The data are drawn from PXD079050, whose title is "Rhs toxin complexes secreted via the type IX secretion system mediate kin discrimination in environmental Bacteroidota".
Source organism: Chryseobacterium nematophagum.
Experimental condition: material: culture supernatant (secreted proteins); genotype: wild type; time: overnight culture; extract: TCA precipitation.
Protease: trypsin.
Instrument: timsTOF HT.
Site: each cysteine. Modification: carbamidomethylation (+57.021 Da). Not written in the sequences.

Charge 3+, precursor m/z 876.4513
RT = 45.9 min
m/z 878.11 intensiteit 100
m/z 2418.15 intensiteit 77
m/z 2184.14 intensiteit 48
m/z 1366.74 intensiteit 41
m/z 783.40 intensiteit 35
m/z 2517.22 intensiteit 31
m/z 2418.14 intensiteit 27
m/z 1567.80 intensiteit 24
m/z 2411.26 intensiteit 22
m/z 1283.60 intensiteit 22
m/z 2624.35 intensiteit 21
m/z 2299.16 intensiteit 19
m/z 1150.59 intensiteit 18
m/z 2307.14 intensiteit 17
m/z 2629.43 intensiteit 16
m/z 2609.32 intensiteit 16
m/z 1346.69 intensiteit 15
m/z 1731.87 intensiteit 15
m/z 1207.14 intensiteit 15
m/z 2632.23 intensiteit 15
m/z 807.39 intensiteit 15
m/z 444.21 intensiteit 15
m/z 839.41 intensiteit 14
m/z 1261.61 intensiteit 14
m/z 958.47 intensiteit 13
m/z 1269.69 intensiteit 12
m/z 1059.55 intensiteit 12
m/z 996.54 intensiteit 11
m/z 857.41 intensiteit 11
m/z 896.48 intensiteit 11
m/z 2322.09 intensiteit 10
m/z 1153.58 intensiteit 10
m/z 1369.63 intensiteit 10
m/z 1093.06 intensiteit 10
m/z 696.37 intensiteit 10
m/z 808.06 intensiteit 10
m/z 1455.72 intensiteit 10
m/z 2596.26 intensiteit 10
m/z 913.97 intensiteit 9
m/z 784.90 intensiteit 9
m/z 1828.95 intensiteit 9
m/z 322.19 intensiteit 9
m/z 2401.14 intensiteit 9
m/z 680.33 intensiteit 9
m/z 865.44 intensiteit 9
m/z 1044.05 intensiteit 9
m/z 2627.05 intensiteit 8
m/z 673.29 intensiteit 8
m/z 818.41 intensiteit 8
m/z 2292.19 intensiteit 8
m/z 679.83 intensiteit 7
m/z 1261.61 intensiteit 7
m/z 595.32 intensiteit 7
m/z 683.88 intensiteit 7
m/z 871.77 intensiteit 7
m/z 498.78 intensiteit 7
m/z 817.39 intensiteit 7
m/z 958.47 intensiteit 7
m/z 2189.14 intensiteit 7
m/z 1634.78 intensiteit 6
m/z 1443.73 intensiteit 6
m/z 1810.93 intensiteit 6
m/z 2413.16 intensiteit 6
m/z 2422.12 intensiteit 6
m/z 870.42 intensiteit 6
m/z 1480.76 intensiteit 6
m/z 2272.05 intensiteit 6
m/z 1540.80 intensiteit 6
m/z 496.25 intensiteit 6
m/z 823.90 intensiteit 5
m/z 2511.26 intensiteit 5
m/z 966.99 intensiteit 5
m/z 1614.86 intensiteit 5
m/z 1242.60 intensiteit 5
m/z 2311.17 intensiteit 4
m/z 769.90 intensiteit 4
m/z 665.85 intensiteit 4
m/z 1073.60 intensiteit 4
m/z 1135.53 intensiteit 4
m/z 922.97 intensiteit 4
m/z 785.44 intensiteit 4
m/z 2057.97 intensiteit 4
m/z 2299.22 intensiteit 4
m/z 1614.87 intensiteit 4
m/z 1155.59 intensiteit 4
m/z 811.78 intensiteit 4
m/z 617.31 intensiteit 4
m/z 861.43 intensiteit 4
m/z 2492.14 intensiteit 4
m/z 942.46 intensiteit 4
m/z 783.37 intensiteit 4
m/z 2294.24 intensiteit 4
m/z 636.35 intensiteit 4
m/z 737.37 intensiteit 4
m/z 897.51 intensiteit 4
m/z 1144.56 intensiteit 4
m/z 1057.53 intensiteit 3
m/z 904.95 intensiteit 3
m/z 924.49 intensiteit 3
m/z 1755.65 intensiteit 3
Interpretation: SQLDPYIKSDNPPIYISTVTYGR
Chance of being right: 0.50
Next best: SQIDPYIKSDNPPLYISTVTYGR (0.50)
Measured neutral mass: 2626.332 Da
Identified fragments for the first candidate: 444.21: b4; 496.25: y4; 595.32: y5; 679.83: b12²⁺; 680.33: b12²⁺ isotope; 696.37: y6; 783.40: y7; 784.90: b14²⁺; 896.48: y8; 913.97: b16-H2O²⁺; 922.97: b16²⁺; 1044.05: y18²⁺; 1059.55: y9; 1261.61: b11; 1269.69: y11; 1366.74: y12; 1455.72: b13; 1731.87: b15; 1810.93: y16; 2184.14: y19; 2299.16: y20